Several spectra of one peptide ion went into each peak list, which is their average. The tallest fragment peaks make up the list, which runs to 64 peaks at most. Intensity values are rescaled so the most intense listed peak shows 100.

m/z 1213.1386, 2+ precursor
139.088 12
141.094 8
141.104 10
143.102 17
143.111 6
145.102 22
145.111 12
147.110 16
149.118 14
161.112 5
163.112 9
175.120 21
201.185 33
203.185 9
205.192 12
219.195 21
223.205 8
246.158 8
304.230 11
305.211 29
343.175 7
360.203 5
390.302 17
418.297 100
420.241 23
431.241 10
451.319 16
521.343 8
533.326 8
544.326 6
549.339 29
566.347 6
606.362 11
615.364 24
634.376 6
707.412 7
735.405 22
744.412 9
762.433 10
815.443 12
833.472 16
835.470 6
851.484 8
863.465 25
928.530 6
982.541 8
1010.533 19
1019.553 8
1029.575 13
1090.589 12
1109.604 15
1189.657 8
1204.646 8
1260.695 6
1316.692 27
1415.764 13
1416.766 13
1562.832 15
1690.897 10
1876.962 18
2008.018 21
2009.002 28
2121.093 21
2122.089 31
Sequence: (+304.21)-LMGEQFVTGETIAEALANAR
Match confidence: 0.99
Other candidates: none
Elemental formula: C98[13C]7H173N28[15N]O34S; Monoisotopic mass: 2424.2626 Da; Share of listed intensity explained: 59%; Bonds covered: 17 of 19; Protein's organism: Escherichia coli
Peak assignments: 175.12 [y1]; 246.16 [y2]; 305.21 [tag ion]; 343.18 [y3-NH3]; 360.20 [y3]; 390.30 [a1]; 418.30 [b1]; 431.24 [y4]; 521.34 [a2]; 544.33 [y5]; 549.34 [b2]; 606.36 [b3]; 615.36 [y6]; 707.41 [a4]; 735.41 [b4]; 744.41 [y7]; 815.44 [y8]; 835.47 [a5]; 863.47 [b5]; 928.53 [y9]; 982.54 [a6]; 1010.53 [b6]; 1029.58 [y10]; 1109.60 [b7]; 1204.65 [prec-NH3++]; 1316.69 [y13]; 1415.76 [y14]; 1416.77 [y14 isotope]; 1562.83 [y15]; 1690.90 [y16]; 1876.96 [y18]; 2008.02 [y19]; 2009.00 [y19 isotope]

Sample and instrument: The sample material stems from Escherichia coli. Which fragmentation method? HCD.